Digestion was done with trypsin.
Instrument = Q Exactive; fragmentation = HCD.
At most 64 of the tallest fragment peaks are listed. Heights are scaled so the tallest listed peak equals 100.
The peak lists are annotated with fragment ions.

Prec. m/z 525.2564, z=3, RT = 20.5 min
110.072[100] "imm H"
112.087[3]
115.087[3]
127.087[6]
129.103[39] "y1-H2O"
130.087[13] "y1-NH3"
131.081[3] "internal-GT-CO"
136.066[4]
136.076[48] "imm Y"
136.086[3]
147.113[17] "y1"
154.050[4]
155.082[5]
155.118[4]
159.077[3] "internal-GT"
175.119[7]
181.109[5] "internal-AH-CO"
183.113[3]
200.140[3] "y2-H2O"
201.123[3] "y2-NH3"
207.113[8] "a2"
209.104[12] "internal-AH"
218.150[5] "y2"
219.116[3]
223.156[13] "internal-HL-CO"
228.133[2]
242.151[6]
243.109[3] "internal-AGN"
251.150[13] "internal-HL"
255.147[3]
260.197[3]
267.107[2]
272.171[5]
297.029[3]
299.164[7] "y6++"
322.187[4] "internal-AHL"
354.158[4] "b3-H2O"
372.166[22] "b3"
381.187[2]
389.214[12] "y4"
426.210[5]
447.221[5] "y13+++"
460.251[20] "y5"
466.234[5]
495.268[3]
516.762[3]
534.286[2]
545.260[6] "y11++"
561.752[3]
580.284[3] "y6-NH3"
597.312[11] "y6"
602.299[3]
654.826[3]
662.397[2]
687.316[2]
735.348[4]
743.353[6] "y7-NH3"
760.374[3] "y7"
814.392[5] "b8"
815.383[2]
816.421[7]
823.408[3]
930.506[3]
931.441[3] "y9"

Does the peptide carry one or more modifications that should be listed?
No, there is none to report.

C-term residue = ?
K = lysine.

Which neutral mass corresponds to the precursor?
First m/z − 1.00728, then × 3: 1572.747 Da.

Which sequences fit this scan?
YAHLGTGNYHAGNAK (confident, 99%)